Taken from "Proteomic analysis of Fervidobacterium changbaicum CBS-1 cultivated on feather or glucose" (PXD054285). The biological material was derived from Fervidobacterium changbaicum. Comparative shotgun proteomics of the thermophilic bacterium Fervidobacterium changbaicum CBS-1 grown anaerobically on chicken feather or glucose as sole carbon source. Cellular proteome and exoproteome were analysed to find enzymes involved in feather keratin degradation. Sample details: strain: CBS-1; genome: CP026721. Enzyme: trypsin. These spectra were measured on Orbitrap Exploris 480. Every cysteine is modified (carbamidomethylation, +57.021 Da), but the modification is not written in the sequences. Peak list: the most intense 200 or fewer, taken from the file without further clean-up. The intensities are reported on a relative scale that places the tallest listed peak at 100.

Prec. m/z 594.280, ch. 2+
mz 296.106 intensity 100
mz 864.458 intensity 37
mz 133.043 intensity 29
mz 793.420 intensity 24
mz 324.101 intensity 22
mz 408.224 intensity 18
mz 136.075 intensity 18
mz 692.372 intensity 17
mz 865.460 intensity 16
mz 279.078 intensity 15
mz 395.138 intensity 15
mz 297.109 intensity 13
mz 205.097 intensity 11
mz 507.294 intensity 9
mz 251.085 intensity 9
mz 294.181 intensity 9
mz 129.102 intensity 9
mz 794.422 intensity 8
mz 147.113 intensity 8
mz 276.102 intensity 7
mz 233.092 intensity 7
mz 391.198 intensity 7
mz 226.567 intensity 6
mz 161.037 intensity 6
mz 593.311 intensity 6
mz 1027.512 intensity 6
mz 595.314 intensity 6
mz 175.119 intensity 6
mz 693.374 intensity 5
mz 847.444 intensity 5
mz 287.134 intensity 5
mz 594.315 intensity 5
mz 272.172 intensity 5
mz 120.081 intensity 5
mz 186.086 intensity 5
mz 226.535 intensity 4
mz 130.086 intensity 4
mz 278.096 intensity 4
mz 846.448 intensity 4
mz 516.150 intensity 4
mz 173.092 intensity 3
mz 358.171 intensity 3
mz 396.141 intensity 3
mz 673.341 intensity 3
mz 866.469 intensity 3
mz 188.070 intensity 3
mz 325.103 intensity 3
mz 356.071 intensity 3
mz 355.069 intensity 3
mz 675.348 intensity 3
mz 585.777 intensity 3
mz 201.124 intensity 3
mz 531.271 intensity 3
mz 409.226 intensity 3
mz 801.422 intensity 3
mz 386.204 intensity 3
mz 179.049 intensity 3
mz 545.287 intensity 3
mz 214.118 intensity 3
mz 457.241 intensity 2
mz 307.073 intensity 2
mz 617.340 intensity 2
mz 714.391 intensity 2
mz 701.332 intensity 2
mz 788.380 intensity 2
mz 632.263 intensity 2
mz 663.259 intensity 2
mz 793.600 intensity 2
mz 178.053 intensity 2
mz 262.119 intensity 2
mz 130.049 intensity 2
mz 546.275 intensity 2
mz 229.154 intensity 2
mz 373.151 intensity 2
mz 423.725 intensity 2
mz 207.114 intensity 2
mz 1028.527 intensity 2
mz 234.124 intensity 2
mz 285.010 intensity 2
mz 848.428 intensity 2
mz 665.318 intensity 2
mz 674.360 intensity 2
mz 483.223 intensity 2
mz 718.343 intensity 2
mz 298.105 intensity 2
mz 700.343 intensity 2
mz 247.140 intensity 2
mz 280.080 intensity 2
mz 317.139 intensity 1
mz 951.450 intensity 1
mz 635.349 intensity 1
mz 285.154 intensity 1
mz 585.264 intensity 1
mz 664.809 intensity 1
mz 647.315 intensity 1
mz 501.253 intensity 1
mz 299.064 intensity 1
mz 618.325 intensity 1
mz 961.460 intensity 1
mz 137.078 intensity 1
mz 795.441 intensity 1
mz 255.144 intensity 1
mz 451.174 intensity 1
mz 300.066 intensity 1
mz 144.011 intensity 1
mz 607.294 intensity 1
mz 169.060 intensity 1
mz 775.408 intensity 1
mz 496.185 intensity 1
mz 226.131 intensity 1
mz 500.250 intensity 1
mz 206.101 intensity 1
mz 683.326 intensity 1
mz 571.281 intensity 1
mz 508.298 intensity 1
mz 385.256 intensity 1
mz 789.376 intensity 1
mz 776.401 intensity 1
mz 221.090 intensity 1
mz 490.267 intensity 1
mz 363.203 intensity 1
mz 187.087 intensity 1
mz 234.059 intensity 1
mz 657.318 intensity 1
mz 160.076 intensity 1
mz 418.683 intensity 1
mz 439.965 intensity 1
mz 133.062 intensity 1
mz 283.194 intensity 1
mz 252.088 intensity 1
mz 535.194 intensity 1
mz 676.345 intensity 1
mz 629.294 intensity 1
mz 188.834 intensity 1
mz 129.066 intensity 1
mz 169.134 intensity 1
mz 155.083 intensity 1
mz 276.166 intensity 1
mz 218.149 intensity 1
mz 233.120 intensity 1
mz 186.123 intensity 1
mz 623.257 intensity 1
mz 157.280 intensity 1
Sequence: CYATGQVNFK (high)
Modifications: only the fixed ones | Elemental formula: C52H78N14O16S | Share of listed intensity explained: 65% | Bond coverage: 9 of 9 | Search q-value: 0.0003 | Organism: Fervidobacterium changbaicum | Observed mass: 1186.545 Da | Cleavage: one end was not made by the enzyme
Peak annotations: Imm-F (120.081); y1-H2O (129.102); y1-NH3 (130.086); a1 (133.043); Imm-Y (136.075); Imm-Y isotope (137.078); y1 (147.113); internal-AT-H2O (155.083); internal-AT (173.092); internal-GQ (186.086); internal-VN-CO (186.123); internal-GQ isotope (187.087); internal-VN (214.118); internal-NF-CO (234.124); internal-NF (262.119); internal-GQV (285.154); internal-TGQ (287.134); y2 (294.181); a2 (296.106); a2 isotope (297.109); b2 (324.101); b2 isotope (325.103); internal-ATGQ (358.171); internal-TGQV (386.204); y3-NH3 (391.198); b3 (395.138); b3 isotope (396.141); y3 (408.224); y3 isotope (409.226); y8-H2O(2+) (423.725); y4-NH3 (490.267); b4 (496.185); y4 (507.294); y4 isotope (508.298); b5-H2O (535.194); y5-NH3 (618.325); y5 (635.349); b6-H2O (663.259); y6-NH3 (675.348); y6-NH3 isotope (676.345); y6 (692.372); y6 isotope (693.374); y7-H2O (775.408); y7 (793.420); y7 isotope (794.422); y8-H2O (846.448); y8 (864.458); y8 isotope (865.460); y8 2nd isotope (866.469); y9 (1027.512)